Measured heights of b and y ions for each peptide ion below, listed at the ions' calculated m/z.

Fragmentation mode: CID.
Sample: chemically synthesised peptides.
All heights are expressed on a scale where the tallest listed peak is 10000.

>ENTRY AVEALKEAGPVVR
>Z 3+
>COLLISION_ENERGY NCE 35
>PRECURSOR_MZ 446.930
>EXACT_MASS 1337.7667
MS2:
171.113|800 b2
235.658|900 y4++
264.169|300 y5++
274.187|100 y2
300.155|300 b3
371.193|300 b4
373.256|200 y3
406.729|400 b8++
428.256|400 y8++
435.240|900 b9++
470.309|1000 y4
484.277|700 b5
520.317|1700 y10++
527.330|500 y5
584.838|10000 y11++
741.414|300 b7
812.451|200 b8
869.473|300 b9
$$$$

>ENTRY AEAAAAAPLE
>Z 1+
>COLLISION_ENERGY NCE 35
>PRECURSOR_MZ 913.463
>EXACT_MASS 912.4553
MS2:
272.124|200 b3
343.161|300 b4
358.197|900 y3
414.198|400 b5
429.234|1200 y4
485.235|2000 b6
500.271|300 y5
556.273|10000 b7
571.309|200 y6
642.346|300 y7
653.325|300 b8
713.383|200 y8
766.409|1899 b9
$$$$

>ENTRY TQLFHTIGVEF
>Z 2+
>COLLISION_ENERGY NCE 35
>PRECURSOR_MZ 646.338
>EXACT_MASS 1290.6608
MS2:
230.114|600 b2
295.129|1899 y2
343.198|500 b3
394.197|200 y3
451.219|900 y4
475.243|200 y8++
490.266|900 b4
499.277|1400 b9++
564.303|10000 y5
627.325|700 b5
665.350|400 y6
728.373|200 b6
802.409|200 y7
841.457|2000 b7
898.478|800 b8
949.478|400 y8
997.547|7998 b9
1062.562|900 y9
1126.589|500 b10
$$$$

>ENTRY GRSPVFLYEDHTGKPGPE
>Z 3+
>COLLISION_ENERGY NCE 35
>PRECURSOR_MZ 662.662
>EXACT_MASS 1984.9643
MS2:
214.130|312 b2
245.113|4065 y2
292.656|312 y6++
301.162|625 b3
302.135|312 y3
322.679|312 b6++
379.221|1250 b7++
399.187|7191 y4
411.709|3439 y8++
460.753|1563 b8++
469.222|2188 y9++
497.283|1875 b5
525.274|1875 b9++
527.282|938 y5
533.744|1250 y10++
582.788|938 b10++
584.304|7502 y6
615.275|2500 y11++
644.352|6563 b6
651.317|10000 b11++
671.817|625 y12++
685.352|5314 y7
701.841|5000 b12++
730.352|1563 b13++
745.352|2188 y13++
757.436|6253 b7
794.399|6253 b14++
794.886|4065 y14++
822.410|3439 y8
843.412|1563 y15++
871.436|5000 b16++
886.928|5939 y16++
920.499|9065 b8
937.437|3751 y9
1049.542|3751 b9
1066.480|1563 y10
1164.568|6253 b10
1229.543|625 y11
$$$$

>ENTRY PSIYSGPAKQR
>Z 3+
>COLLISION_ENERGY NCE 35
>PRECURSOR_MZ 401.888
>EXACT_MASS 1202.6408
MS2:
175.119|400 y1
185.092|1300 b2
298.176|200 b3
300.185|800 y5++
303.178|500 y2
328.696|700 y6++
372.212|1500 y7++
431.272|500 y3
451.243|100 b9++
453.743|5498 y8++
461.239|100 b4
502.310|500 y4
510.285|6602 y9++
553.801|10000 y10++
599.362|300 y5
605.293|200 b6
656.384|400 y6
743.416|500 y7
906.479|200 y8
$$$$

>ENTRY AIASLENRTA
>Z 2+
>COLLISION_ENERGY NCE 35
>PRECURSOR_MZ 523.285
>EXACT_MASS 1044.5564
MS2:
185.128|1500 b2
191.103|700 y2
256.166|1000 b3
343.198|900 b4
347.204|600 y3
352.190|200 y6++
395.706|200 y7++
428.238|1801 b8++
431.225|3601 y8++
456.282|2700 b5
461.247|2500 y4
478.762|10000 b9++
487.767|200 y9++
585.324|1000 b6
590.289|6299 y5
699.367|300 b7
703.373|1801 y6
790.405|3701 y7
855.468|2400 b8
861.442|5098 y8
956.516|100 b9
$$$$

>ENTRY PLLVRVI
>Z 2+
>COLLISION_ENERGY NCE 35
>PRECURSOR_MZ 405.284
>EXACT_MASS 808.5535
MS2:
132.102|300 y1
211.144|3799 b2
231.170|100 y2
290.202|600 b5++
300.216|200 y5++
324.228|1300 b3
339.737|2000 b6++
356.758|300 y6++
387.271|3799 y3
423.297|800 b4
486.340|3000 y4
599.424|10000 y5
678.466|700 b6
712.508|1300 y6
$$$$

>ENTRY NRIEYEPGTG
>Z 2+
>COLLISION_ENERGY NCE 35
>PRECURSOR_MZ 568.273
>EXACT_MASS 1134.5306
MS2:
271.151|200 b2
331.161|5898 y4
384.235|100 b3
451.722|200 b7++
460.204|800 y5
480.233|100 b8++
511.251|300 y9++
513.278|600 b4
530.757|7002 b9++
623.267|400 y6
676.341|1500 b5
805.384|10000 b6
865.394|300 y8
959.458|300 b8
$$$$

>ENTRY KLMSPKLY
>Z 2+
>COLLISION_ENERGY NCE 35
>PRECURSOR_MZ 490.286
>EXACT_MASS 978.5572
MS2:
182.081|2549 y1
242.186|1372 b2
260.660|392 y4++
279.159|196 b5++
295.165|4902 y2
304.176|392 y5++
343.207|392 b6++
369.696|392 y6++
373.227|2157 b3
399.749|10000 b7++
423.260|1177 y3
426.238|1177 y7++
460.259|2354 b4
520.313|3333 y4
557.312|2157 b5
607.345|3333 y5
685.407|8823 b6
738.385|8823 y6
798.491|2942 b7
851.470|9609 y7
$$$$

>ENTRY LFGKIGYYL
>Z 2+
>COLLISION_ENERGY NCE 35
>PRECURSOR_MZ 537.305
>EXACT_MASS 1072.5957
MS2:
261.160|2000 b2
295.165|800 y2
318.181|200 b3
378.718|200 y6++
446.276|500 b4
458.229|400 y3
471.758|3201 b8++
480.763|1000 y8++
515.250|1300 y4
559.360|400 b5
616.382|200 b6
628.334|400 y5
756.429|200 y6
779.445|1000 b7
813.451|10000 y7
942.508|1200 b8
960.519|900 y8
$$$$

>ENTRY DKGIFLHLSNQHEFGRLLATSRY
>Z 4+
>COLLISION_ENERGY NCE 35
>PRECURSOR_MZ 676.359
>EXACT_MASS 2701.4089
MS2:
406.227|769 b7++
414.235|769 b4
483.925|769 y12+++
518.799|385 y9++
526.262|385 y4
561.303|385 b5
564.625|769 y14+++
592.333|3462 y10++
593.636|1154 y15+++
597.299|769 y5
627.336|769 b11++
656.854|1538 y11++
677.017|1538 y17+++
702.713|769 b18+++
710.383|769 y6
725.383|1538 y12++
726.392|3076 b19+++
760.386|769 b13++
789.413|769 y13++
811.446|769 b7
823.467|769 y7
841.119|385 b22+++
846.434|2693 y14++
889.950|10000 y15++
924.530|769 b8
946.492|6538 y16++
1015.022|3076 y17++
1071.564|385 y18++
$$$$

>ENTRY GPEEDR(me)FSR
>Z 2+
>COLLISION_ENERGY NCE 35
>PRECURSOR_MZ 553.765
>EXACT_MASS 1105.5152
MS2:
175.119|700 y1
262.151|600 y2
284.124|600 b3
290.172|10000 y4++
347.685|4099 y5++
349.659|300 b6++
409.219|2400 y3
412.206|4399 y6++
413.167|600 b4
423.193|1400 b7++
466.709|200 b8++
476.728|1500 y7++
525.254|800 y8++
528.194|2800 b5
579.336|3501 y4
694.363|500 y5
698.310|600 b6
823.406|100 y6
845.379|500 b7
932.411|1700 b8
$$$$